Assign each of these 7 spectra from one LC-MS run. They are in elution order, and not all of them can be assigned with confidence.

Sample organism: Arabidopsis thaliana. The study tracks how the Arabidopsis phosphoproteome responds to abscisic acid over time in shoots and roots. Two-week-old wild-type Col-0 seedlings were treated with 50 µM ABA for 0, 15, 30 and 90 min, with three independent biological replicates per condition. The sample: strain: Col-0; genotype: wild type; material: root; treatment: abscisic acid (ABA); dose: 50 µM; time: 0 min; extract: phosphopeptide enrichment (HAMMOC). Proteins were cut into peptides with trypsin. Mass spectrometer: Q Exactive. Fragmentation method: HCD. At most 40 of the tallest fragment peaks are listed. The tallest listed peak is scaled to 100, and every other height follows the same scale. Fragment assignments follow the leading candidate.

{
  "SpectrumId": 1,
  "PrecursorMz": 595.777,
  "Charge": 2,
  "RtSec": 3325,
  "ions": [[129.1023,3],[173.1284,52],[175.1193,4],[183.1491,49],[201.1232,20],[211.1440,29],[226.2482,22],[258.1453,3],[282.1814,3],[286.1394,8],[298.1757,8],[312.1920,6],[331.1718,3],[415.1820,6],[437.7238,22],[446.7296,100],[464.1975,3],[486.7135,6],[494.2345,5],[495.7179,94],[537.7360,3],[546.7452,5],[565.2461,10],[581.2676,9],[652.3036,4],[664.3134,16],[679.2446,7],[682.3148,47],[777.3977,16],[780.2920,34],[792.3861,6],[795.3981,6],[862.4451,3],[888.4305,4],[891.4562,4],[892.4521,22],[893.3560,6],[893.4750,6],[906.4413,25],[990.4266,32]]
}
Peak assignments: y1 +R (175.1193), y5 (679.2446), y6 +T (780.2920), y8 +PI (990.4266), y8²⁺ (495.7179), b2 +SL (201.1232), b3 +P (298.1757), y3-H3PO4 (331.1718), y4-H3PO4 (494.2345), y5-H3PO4 (581.2676), y6-H3PO4 (682.3148), y7-H3PO4 (795.3981), y8-H3PO4 (892.4521), y8-H3PO4²⁺ (446.7296), y8-H2O²⁺ (486.7135), a2 (173.1284), int. LP-CO (183.1491), int. LP (211.1440), int. PIT (312.1920)
Sequence: SLPITSYS(ph)SR
Conf.: 0.50
Not ruled out: SLPITSYSS(ph)R 0.45
The site of the modification is ambiguous.

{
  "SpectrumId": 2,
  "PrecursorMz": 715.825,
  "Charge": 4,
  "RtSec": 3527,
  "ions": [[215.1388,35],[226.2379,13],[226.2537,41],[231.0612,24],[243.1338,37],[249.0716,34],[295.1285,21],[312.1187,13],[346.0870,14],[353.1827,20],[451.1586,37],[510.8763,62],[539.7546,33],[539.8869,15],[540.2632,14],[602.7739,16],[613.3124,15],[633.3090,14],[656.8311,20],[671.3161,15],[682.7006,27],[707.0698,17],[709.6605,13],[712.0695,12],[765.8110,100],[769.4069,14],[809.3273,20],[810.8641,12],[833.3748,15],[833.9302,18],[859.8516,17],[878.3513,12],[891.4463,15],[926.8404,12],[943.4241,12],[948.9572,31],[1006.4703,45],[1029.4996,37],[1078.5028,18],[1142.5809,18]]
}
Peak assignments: y10 (1078.5028), y10²⁺ (539.7546), y14²⁺ (765.8110), y14³⁺ (510.8763), y15²⁺ +S (809.3273), y15³⁺ (539.8869), y16²⁺ +T (859.8516), b8 (833.3748), b10 +PV (1029.4996), b11 +L (1142.5809), y12-H3PO4²⁺ (602.7739), y16-H3PO4²⁺ (810.8641), b12-H2O²⁺ (613.3124), b13-H2O²⁺ (656.8311), int. LT (215.1388)
Sequence: TATSFHSTPVLTSPMGS(ph)PPHSHSSSSR
Conf.: 0.90

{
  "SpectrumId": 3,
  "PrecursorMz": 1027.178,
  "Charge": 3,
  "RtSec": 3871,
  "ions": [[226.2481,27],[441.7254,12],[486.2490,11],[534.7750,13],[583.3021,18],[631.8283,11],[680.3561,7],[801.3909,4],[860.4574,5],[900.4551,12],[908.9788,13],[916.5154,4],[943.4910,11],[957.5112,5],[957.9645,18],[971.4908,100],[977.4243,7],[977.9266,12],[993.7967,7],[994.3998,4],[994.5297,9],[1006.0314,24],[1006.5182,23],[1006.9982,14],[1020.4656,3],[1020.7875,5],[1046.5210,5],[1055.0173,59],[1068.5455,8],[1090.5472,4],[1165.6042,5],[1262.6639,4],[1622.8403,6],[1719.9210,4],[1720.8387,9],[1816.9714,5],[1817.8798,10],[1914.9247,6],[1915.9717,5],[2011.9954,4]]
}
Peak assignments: y9 (916.5154), y16 (1720.8387), y17 +P (1817.8798), y18 +P (1914.9247), y18²⁺ (957.9645), y19 +P (2011.9954), y20²⁺ +P (1055.0173), y21²⁺ +A (1090.5472), b9 (801.3909), b10 +V (900.4551), b11 +A (971.4908), b11²⁺ (486.2490), b12 +P (1068.5455), b12²⁺ (534.7750), b13 +P (1165.6042), b13²⁺ (583.3021), b14 +P (1262.6639), b14²⁺ (631.8283), b15²⁺ +P (680.3561), y16-H3PO4 (1622.8403), y17-H3PO4²⁺ (860.4574), y18-H3PO4²⁺ (908.9788), y19-H3PO4²⁺ (957.5112), y20-H3PO4²⁺ (1006.0314), b10-H2O²⁺ (441.7254), a11 (943.4910), precursor-H3PO4³⁺ (994.5297)
Sequence: RVDAGGASSVAPPPPPPTNVES(ph)GGEEVAVKK
Conf.: 0.70
Not ruled out: RVDAGGASSVAPPPPPPT(ph)NVESGGEEVAVKK 0.20
The site of the modification is ambiguous.

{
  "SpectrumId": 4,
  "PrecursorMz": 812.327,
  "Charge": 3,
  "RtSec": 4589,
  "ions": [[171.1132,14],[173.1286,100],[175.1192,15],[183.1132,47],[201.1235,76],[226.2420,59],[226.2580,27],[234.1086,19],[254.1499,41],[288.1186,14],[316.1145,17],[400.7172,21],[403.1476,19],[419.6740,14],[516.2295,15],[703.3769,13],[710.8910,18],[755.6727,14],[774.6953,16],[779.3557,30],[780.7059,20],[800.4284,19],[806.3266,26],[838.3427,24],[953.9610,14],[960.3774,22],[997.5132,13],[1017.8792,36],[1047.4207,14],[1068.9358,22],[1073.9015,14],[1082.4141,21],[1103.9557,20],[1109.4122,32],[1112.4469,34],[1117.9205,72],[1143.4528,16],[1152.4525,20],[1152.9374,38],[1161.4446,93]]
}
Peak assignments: y2 +TN (234.1086), y16²⁺ (960.3774), y17²⁺ +D (1017.8792), y18²⁺ +E (1082.4141), y19²⁺ +A (1117.9205), y20²⁺ +S (1161.4446), b2 +IS (201.1235), b5 +AED (516.2295), y18-NH3²⁺ (1073.9015), y19-H3PO4²⁺ (1068.9358), y19-NH3²⁺ (1109.4122), y20-H3PO4²⁺ (1112.4469), y20-H2O²⁺ (1152.4525), y20-NH3²⁺ (1152.9374), b2-H2O (183.1132), b3-H2O (254.1499), b20-NH3²⁺ (1143.4528), a2 (173.1286), precursor-H2O³⁺ (806.3266), int. SAE (288.1186), int. AED (316.1145), int. SAED (403.1476)
Sequence: ISAEDLDADLDKYHS(ph)GDM(ox)ETN
Conf.: 0.65
Not ruled out: ISAEDLDADLDKY(ph)HSGDM(ox)ETN 0.20; other 0.15
The site of the modification is ambiguous.

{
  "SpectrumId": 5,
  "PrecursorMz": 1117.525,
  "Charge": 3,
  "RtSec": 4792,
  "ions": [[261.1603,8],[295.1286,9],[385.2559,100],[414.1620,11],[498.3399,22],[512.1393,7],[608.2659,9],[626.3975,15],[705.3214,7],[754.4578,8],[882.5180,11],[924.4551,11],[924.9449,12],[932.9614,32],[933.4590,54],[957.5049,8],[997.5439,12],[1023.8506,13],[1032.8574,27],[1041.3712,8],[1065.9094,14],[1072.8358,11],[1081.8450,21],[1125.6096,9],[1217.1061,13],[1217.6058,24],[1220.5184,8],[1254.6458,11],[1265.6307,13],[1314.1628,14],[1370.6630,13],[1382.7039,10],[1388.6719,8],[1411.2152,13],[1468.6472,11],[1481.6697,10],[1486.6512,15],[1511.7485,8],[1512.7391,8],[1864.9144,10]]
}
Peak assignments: y3 +PLR (385.2559), y4 +L (498.3399), y5 +Q (626.3975), y6 +Q (754.4578), y7 +Q (882.5180), y8 +D (997.5439), y9 +Q (1125.6096), y10 +E (1254.6458), y11 +Q (1382.7039), y12 +E (1511.7485), y15 +PQQ (1864.9144), y15²⁺ (932.9614), y21²⁺ (1217.1061), y22²⁺ +P (1265.6307), y23²⁺ +P (1314.1628), y25²⁺ +PP (1411.2152), b15 (1486.6512), y15-NH3²⁺ (924.4551), b5-H2O (512.1393), b15-H3PO4 (1388.6719), b15-H2O (1468.6472), y15²⁺ 13C (933.4590), y21²⁺ 13C (1217.6058), y12 13C (1512.7391)
Sequence: STSSS(ph)PPPPPPSSSLPQQEQEQDQQQLPLR
Conf.: 0.35
Not ruled out: S(ph)TSSSPPPPPPSSSLPQQEQEQDQQQLPLR 0.25; STS(ph)SSPPPPPPSSSLPQQEQEQDQQQLPLR 0.20; ST(ph)SSSPPPPPPSSSLPQQEQEQDQQQLPLR 0.10
The site of the modification is ambiguous.

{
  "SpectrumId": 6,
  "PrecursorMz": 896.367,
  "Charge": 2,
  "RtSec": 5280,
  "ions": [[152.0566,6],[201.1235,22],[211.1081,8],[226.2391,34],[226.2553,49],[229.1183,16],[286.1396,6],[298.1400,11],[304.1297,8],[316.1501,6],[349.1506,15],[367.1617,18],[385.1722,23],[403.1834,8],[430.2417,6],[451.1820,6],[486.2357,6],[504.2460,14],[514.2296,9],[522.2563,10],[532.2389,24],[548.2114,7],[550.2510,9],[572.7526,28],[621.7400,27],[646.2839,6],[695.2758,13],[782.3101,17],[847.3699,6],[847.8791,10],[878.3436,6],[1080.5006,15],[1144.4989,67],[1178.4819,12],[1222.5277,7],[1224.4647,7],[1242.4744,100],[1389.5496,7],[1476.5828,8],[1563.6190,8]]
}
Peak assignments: y4 (548.2114), y5 +F (695.2758), y6 +S (782.3101), y10 (1242.4744), y10²⁺ (621.7400), y11 +F (1389.5496), y12 +S (1476.5828), y13 +S (1563.6190), b2 +EV (229.1183), b3 +S (316.1501), b4 +S (403.1834), b5 +F (550.2510), y10-H3PO4 (1144.4989), y10-CH4SO (1178.4819), y10-H2O (1224.4647), y10-H3PO4²⁺ (572.7526), y11-H3PO4²⁺ (646.2839), b2-H2O (211.1081), b3-H2O (298.1400), b4-H2O (385.1722), b5-H2O (532.2389), a2 (201.1235), a5 (522.2563), precursor-H3PO4²⁺ (847.3699), precursor-H3PO4²⁺ 13C (847.8791)
Sequence: EVSSFPSEM(ox)SFSFS(ph)K
Conf.: 0.80
Not ruled out: EVSSFPSEM(ox)SFS(ph)FSK 0.20
The site of the modification is ambiguous.

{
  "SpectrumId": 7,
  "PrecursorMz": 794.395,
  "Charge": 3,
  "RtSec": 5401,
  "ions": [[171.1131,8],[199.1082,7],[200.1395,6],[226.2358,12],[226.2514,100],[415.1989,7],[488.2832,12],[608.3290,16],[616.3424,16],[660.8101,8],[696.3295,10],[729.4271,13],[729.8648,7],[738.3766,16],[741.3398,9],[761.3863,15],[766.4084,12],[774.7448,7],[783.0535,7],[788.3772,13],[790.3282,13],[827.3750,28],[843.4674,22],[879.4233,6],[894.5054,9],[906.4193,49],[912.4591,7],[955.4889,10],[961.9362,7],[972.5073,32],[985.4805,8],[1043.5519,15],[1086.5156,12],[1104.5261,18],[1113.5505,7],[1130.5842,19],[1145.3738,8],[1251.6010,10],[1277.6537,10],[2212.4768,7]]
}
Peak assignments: y4 (488.2832), y5 +Q (616.3424), y6 +L (729.4271), y7 +N (843.4674), y8 +E (972.5073), y9 +A (1043.5519), y10 +S (1130.5842), y11 +F (1277.6537), y13²⁺ +PT (738.3766), b8 (906.4193), b10 +PT (1104.5261), b11 +F (1251.6010), y8-NH3 (955.4889), y10-NH3 (1113.5505), y13-NH3²⁺ (729.8648), b2-NH3 (199.1082), b9-H2O (985.4805), b10-H2O (1086.5156), b12-H2O²⁺ (660.8101), b13-H2O²⁺ (696.3295)
Sequence: SKDIM(ox)SDIPTFSAENLQNNLK
Conf.: 0.90